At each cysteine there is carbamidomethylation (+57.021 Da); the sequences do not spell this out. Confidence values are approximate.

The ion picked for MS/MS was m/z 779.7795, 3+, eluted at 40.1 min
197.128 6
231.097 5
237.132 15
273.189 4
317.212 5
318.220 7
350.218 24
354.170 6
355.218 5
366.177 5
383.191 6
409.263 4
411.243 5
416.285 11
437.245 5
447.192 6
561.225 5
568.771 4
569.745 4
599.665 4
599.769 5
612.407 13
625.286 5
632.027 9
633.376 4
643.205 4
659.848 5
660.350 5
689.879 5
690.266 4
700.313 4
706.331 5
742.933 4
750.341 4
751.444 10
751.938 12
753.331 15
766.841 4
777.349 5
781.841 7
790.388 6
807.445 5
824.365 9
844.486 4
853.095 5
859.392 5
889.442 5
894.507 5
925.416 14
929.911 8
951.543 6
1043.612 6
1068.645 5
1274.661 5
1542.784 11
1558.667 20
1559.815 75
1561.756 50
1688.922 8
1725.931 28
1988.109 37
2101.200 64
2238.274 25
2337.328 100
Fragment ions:
  237.132 b2+
  350.218 b3+
  355.218 y7-NH3++
  416.285 y4+
  437.245 b4+
  612.407 y6+
  633.376 b6-H2O+
  742.933 y14-NH3++
  751.444 y14++
  894.507 y17++
  1725.931 b16+
  1988.109 y19+
  2101.200 y20+
  2238.274 y21+
  2337.328 precursor+
Candidates, best first:
1. VHLSLTANPSHLEIVNPVVIGK 0.90
Modifications: none
Mass error: -2.1 ppm
Cleavages seen: 8 of 21
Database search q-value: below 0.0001
Organism: Caulobacter vibrioides
Precursor neutral mass: 2336.317 Da

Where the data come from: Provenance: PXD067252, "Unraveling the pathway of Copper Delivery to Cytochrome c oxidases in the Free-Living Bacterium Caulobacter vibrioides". The sample analysed here came from Caulobacter vibrioides NA1000. Washed cell pellets lysed by pressure disruption with 0.01% SDS; FASP with DTT/iodoacetamide and overnight trypsin digestion; nanoElute C18 25 cm nano-LC coupled to timsTOF Pro, DDA-PASEF, Mascot search. Recorded for this sample: strain: NA1000; material: whole cells. Digested with trypsin. Source instrument: timsTOF Pro.